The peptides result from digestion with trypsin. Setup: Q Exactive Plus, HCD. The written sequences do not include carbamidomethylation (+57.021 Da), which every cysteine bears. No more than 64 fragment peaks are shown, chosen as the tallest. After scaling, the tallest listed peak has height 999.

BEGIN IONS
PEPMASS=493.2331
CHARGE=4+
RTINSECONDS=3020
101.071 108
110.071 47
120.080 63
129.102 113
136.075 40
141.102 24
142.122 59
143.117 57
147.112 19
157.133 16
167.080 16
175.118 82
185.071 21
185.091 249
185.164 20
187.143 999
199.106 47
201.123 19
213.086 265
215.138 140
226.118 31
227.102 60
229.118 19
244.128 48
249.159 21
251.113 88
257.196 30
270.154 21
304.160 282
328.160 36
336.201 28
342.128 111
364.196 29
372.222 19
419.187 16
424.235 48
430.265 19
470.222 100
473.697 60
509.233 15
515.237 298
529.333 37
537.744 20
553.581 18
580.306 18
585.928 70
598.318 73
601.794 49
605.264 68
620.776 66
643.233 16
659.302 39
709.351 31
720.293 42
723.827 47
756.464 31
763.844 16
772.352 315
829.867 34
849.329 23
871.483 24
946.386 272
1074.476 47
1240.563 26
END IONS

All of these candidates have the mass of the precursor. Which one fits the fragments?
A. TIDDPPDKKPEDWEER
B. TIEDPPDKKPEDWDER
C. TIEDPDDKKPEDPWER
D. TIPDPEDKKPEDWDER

Candidate D, TIPDPEDKKPEDWDER. Matched b and y ions stand at 4 for A, 14 for B, 4 for C and 19 for D.

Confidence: 99%
Fragment ions: 175.118 is y_1 | 185.091 is int(PD-CO) | 187.143 is a_2 | 199.106 is int(PE-CO) | 213.086 is int(PD) | 215.138 is b_2 | 227.102 is int(PE) | 244.128 is int(DK) | 257.196 is int(KK) | 304.160 is y_2 | 342.128 is int(DPE) | 372.222 is int(DKK) | 419.187 is y_3 | 470.222 is int(PEDK) | 473.697 is y_7++ | 515.237 is y_12+++ | 537.744 is y_8++ | 553.581 is y_13+++ | 585.928 is y_14+++ | 598.318 is int(PEDKK) | 601.794 is y_9++ | 605.264 is y_4 | 643.233 is int(PEDWD) | 659.302 is y_10++ | 720.293 is y_5 | 723.827 is y_11++ | 763.844 is y_12-NH3++ | 772.352 is y_12++ | 829.867 is y_13++ | 849.329 is y_6 | 946.386 is y_7 | 1074.476 is y_8